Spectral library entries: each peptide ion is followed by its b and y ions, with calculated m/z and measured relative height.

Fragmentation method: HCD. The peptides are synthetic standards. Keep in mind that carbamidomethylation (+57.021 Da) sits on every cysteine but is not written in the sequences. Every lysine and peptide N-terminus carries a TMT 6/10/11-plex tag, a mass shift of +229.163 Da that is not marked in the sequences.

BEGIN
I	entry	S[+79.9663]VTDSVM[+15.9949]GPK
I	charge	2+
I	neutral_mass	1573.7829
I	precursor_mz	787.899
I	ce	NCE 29
(376.276,19) = y(1)
(397.169,68) = b(1)
(473.328,66) = y(2)
(496.237,6) = b(2)
(530.350,100) = y(3)
(677.385,39) = y(4)
(712.312,90) = b(4)
(776.454,16) = y(5)
(799.344,7) = b(5)
(863.486,75) = y(6)
(898.412,5) = b(6)
(978.513,13) = y(7)
(1045.447,9) = b(7)
(1079.560,22) = y(8)
(1102.469,4) = b(8)
(1178.629,20) = y(9)
END

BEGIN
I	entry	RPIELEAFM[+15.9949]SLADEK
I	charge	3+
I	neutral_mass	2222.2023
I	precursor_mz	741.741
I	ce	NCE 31
(363.229,9) = b(4)++
(376.276,31) = y(1)
(386.271,8) = b(1)
(402.737,2) = y(5)++
(419.771,5) = b(5)++
(484.292,32) = b(6)++
(505.318,52) = y(2)
(519.811,41) = b(7)++
(593.345,56) = b(8)++
(620.345,66) = y(3)
(666.863,56) = b(9)++
(691.382,100) = y(4)
(710.379,51) = b(10)++
(725.451,4) = b(4)
(766.921,18) = b(11)++
(802.439,11) = b(12)++
(804.466,19) = y(5)
(838.535,1) = b(5)
(859.953,8) = b(13)++
(891.498,24) = y(6)
(924.474,2) = b(14)++
(967.577,6) = b(6)
(1038.615,9) = b(7)
(1185.683,5) = b(8)
END

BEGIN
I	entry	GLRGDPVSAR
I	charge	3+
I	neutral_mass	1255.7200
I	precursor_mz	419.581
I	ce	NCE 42
(175.119,45) = y(1)
(246.156,7) = y(2)
(265.158,4) = y(5)++
(278.692,18) = b(3)++
(287.192,15) = b(1)
(307.203,6) = b(4)++
(333.188,22) = y(3)
(364.716,100) = b(5)++
(400.276,18) = b(2)
(413.243,10) = b(6)++
(432.257,15) = y(4)
(462.777,4) = b(7)++
(506.293,4) = b(8)++
(529.309,82) = y(5)
(613.398,2) = b(4)
(701.358,4) = y(7)
(728.425,2) = b(5)
END

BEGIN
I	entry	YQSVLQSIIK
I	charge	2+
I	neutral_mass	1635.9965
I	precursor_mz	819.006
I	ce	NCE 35
(376.276,100) = y(1)
(393.234,56) = b(1)
(489.360,58) = y(2)
(521.292,48) = b(2)
(602.444,21) = y(3)
(608.324,55) = b(3)
(689.476,49) = y(4)
(707.393,63) = b(4)
(817.534,33) = y(5)
(820.477,48) = b(5)
(930.619,35) = y(6)
(948.535,29) = b(6)
(1029.687,10) = y(7)
(1035.567,24) = b(7)
(1116.719,15) = y(8)
(1148.651,11) = b(8)
(1244.778,10) = y(9)
(1261.735,11) = b(9)
END

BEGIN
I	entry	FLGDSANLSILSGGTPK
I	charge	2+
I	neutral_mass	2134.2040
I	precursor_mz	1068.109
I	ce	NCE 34
(376.276,7) = y(1)
(377.239,27) = b(1)
(473.328,100) = y(2)
(490.323,23) = b(2)
(547.344,5) = b(3)
(574.376,8) = y(3)
(631.398,10) = y(4)
(662.371,55) = b(4)
(688.419,22) = y(5)
(749.403,8) = b(5)
(775.451,31) = y(6)
(820.440,13) = b(6)
(888.535,28) = y(7)
(934.483,24) = b(7)
(1001.619,10) = y(8)
(1047.567,21) = b(8)
(1088.651,16) = y(9)
(1134.599,21) = b(9)
(1201.735,7) = y(10)
(1247.683,17) = b(10)
(1315.778,8) = y(11)
(1360.767,14) = b(11)
(1386.815,4) = y(12)
(1447.799,6) = b(12)
(1473.847,16) = y(13)
(1561.842,4) = b(14)
(1645.896,5) = y(15)
(1662.890,7) = b(15)
END

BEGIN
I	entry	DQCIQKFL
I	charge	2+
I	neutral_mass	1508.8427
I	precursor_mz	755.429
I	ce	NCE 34
(345.197,81) = b(1)
(473.256,23) = b(2)
(616.347,100) = b(6)++
(633.286,36) = b(3)
(636.428,29) = y(3)
(689.881,81) = b(7)++
(764.487,27) = y(4)
(874.429,30) = b(5)
(877.571,9) = y(5)
(1037.602,13) = y(6)
(1165.660,20) = y(7)
END

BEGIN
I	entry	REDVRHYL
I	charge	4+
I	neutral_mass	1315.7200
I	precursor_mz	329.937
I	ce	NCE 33
(132.102,13) = y(1)
(193.639,11) = b(1)++
(258.161,9) = b(2)++
(294.666,1) = y(4)++
(295.165,5) = y(2)
(295.842,28) = b(5)+++
(315.674,100) = b(3)++
(341.528,15) = b(6)+++
(344.200,6) = y(5)++
(386.271,2) = b(1)
(443.259,54) = b(5)++
(511.788,3) = b(6)++
(515.314,2) = b(2)
(588.325,3) = y(4)
(630.341,13) = b(3)
(729.409,4) = b(4)
END

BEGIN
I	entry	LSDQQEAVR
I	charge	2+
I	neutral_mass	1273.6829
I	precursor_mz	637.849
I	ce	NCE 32
(175.119,62) = y(1)
(274.187,4) = y(2)
(343.254,36) = b(1)
(345.224,32) = y(3)
(430.286,7) = b(2)
(474.267,3) = y(4)
(545.313,100) = b(3)
(602.326,6) = y(5)
(673.372,14) = b(4)
(730.384,87) = y(6)
(801.430,19) = b(5)
(845.411,10) = y(7)
(930.473,39) = b(6)
(932.443,49) = y(8)
(1001.510,43) = b(7)
(1100.578,39) = b(8)
END

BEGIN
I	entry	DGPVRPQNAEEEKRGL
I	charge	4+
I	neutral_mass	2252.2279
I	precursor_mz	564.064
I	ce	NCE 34
(132.102,4) = y(1)
(189.123,6) = y(2)
(345.197,42) = b(1)
(351.745,63) = y(4)++
(377.724,29) = b(5)++
(402.219,28) = b(2)
(416.266,21) = y(5)++
(480.787,37) = y(6)++
(490.280,5) = b(7)++
(499.271,4) = b(3)
(500.605,14) = y(11)+++
(545.309,8) = y(7)++
(547.301,22) = b(8)++
(552.639,2) = y(12)+++
(580.827,8) = y(8)++
(582.820,15) = b(9)++
(598.340,12) = b(4)
(618.013,3) = y(14)+++
(637.011,100) = b(13)+++
(637.849,14) = y(9)++
(647.341,37) = b(10)++
(701.878,5) = y(10)++
(711.862,19) = b(11)++
(750.404,41) = y(11)++
(776.384,20) = b(12)++
END

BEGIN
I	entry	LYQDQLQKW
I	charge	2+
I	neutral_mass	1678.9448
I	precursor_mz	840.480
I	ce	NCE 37
(343.254,67) = b(1)
(506.318,40) = b(2)
(562.355,52) = y(2)
(634.376,25) = b(3)
(690.414,42) = y(3)
(738.435,25) = b(8)++
(749.403,100) = b(4)
(803.498,22) = y(4)
(877.462,59) = b(5)
(931.556,39) = y(5)
(990.546,34) = b(6)
(1046.583,22) = y(6)
(1118.604,35) = b(7)
(1174.642,12) = y(7)
(1337.705,35) = y(8)
END

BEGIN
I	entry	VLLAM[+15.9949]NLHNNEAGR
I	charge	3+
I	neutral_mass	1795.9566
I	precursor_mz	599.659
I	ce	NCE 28
(175.119,8) = y(1)
(232.140,6) = y(2)
(303.178,26) = y(3)
(329.239,10) = b(1)
(399.186,74) = y(7)++
(432.220,7) = y(4)
(442.323,11) = b(2)
(455.728,15) = y(8)++
(512.750,9) = y(9)++
(546.263,23) = y(5)
(555.407,24) = b(3)
(569.336,44) = b(8)++
(586.267,8) = y(10)++
(626.358,7) = b(9)++
(626.444,43) = b(4)
(660.306,100) = y(6)
(683.379,4) = b(10)++
(734.870,10) = y(13)++
(747.900,16) = b(11)++
(773.479,14) = b(5)
(783.419,7) = b(12)++
(797.365,89) = y(7)
(811.930,9) = b(13)++
(887.522,33) = b(6)
(910.449,7) = y(8)
(1000.606,17) = b(7)
(1024.492,5) = y(9)
END

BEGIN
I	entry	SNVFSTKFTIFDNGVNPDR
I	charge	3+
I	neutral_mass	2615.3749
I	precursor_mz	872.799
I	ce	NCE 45
(175.119,100) = y(1)
(317.202,28) = b(1)
(387.199,22) = y(3)
(431.245,49) = b(2)
(501.242,9) = y(4)
(530.314,37) = b(3)
(600.310,3) = y(5)
(611.863,15) = b(7)++
(657.331,10) = y(6)
(677.382,21) = b(4)
(685.398,9) = b(8)++
(735.922,8) = b(9)++
(764.414,13) = b(5)
(771.374,58) = y(7)
(792.464,5) = b(10)++
(865.462,8) = b(6)
(886.401,6) = y(8)
(923.511,9) = b(12)++
(980.533,4) = b(13)++
(1033.470,10) = y(9)
(1146.554,3) = y(10)
(1247.601,3) = y(11)
(1394.670,4) = y(12)
END

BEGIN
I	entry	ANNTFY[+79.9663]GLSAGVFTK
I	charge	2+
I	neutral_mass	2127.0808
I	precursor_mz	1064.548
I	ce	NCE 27
(301.207,34) = b(1)
(376.276,88) = y(1)
(415.250,40) = b(2)
(477.323,66) = y(2)
(529.293,38) = b(3)
(624.392,100) = y(3)
(630.341,34) = b(4)
(777.409,35) = b(5)
(780.482,51) = y(5)
(851.519,33) = y(6)
(938.551,57) = y(7)
(1020.439,27) = b(6)
(1108.656,38) = y(9)
(1190.544,34) = b(8)
(1277.577,10) = b(9)
(1348.614,10) = b(10)
(1351.686,16) = y(10)
(1498.754,16) = y(11)
(1504.703,36) = b(12)
(1599.802,14) = y(12)
(1651.772,17) = b(13)
END